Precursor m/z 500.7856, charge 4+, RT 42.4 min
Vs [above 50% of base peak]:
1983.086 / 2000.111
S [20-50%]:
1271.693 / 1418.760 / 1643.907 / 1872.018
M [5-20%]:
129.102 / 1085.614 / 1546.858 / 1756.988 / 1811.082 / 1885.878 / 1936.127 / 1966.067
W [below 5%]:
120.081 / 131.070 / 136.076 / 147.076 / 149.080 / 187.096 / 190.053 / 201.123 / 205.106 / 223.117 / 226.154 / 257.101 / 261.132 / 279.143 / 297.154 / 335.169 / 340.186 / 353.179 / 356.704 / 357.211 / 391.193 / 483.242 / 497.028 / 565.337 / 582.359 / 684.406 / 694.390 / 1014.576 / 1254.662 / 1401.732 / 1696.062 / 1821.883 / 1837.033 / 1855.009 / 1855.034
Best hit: KDLPKFWAQNRRSLIQ
Certainty: 99%
Modified residues: none
Backbone bonds with an ion: 9 of 15
Protein match: Carboxypeptidase D (CPD, E1BLR9)
Residues: 771-786
Observed mass: 1999.113 Da
Ion assignments:
ion	m/z
y1 +Q	147.076
y8	1014.576
y9 +A	1085.614
y10 +W	1271.693
y11 +F	1418.760
y12 +K	1546.858
y13 +P	1643.907
y14 +L	1756.988
y15 +D	1872.018
b3 +KDL	357.211
b5 +PK	582.359
y10-NH3	1254.662
y11-NH3	1401.732
b3-NH3	340.186
b5-NH3	565.337
b6-NH3++	356.704
precursor	2000.111
internal SL	201.123
internal PK	226.154
imm F	120.081

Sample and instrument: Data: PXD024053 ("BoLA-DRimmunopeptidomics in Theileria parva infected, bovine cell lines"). Source organism: Bos taurus. The samples were not digested with a protease.